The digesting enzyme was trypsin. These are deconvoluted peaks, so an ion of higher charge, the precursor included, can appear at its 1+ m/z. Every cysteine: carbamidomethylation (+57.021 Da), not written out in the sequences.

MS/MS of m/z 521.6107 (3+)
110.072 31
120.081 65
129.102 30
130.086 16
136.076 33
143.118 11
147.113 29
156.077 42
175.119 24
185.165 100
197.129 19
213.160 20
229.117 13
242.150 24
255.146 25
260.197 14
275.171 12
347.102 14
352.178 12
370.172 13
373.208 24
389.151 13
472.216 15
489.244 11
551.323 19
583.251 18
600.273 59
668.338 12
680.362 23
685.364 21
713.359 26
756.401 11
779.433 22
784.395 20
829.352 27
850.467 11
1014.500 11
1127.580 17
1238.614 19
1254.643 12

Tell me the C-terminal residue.
Residue: lysine (K).

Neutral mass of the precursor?
Neutral mass = 3 × (m/z − 1.00728) = 1561.810 Da.

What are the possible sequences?
ERGEQLAVEYQIK
Match probability: 0.99
Other possibilities: none

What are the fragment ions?
129.102 [y1-H2O], 130.086 [y1-NH3], 136.076 [imm(Y)], 147.113 [y1], 260.197 [y2], 472.216 [b4], 551.323 [y4], 583.251 [b5-NH3], 600.273 [b5], 680.362 [y5], 685.364 [a6], 713.359 [b6], 756.401 [a7], 779.433 [y6], 784.395 [b7], 850.467 [y7]

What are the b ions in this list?
b4, b5, b6 and b7.

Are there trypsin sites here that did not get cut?
Yes, 1; the enzyme did not cut after R2.

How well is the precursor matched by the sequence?
The error is +0.2 ppm relative to the theoretical m/z of 521.6106.

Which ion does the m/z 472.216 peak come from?
mz=472.216; ion=b4; description=the first 4 residues (ERGE), charge 1+